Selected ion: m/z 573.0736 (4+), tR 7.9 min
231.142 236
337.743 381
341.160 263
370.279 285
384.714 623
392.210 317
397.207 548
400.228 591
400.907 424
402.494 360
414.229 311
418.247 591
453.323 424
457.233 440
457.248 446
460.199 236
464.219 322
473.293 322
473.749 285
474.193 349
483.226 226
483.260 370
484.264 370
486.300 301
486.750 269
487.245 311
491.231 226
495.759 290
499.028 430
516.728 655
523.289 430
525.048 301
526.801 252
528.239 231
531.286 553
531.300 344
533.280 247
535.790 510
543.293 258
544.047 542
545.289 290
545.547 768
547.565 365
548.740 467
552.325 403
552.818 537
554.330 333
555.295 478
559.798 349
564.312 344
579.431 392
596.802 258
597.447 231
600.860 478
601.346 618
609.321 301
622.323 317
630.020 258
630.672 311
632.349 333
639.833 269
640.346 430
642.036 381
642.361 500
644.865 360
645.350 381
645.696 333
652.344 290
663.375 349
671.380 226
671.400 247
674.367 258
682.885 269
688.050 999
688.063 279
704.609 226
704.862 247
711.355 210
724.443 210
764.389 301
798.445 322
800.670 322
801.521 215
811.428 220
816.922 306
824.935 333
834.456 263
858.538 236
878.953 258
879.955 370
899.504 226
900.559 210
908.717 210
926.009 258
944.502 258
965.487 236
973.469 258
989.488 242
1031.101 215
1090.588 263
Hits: {"VQKSRNGGVYPGTSGEKKLKVG": "90%"}
Elemental formula: C99H169N31O31
Theoretical neutral mass: 2288.2601 Da
Share of listed intensity explained: 15%
Bonds covered: 10 of 21
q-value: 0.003
From protein: Potassium voltage-gated channel subfamily KQT member 2 (Kcnq2, Q9Z351)
Residues: 2-23
Measured neutral mass: 2288.265 Da
Peak assignments: 400.91 -> y12^3, 414.23 -> b8^2, 473.29 -> y9^2, 484.26 -> y19^4, 545.29 -> b10^2, 552.33 -> y11^2, 564.31 -> y17^3, 600.86 -> y12^2, 622.32 -> b12^2, 645.35 -> y19^3, 688.05 -> y20^3, 801.52 -> y7, 858.54 -> y8

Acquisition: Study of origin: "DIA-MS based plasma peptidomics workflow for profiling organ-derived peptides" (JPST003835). Source organism: Mus musculus. The study builds a DIA-MS peptidomics workflow for mouse plasma, using organ-derived peptides to make empirical spectral libraries. Peptide extracts from plasma and eleven organs were acquired by DDA and DIA, used to build libraries, and then applied to plasma DIA data. Proteolytic digestion was not part of the sample preparation. Spectra from timsTOF HT.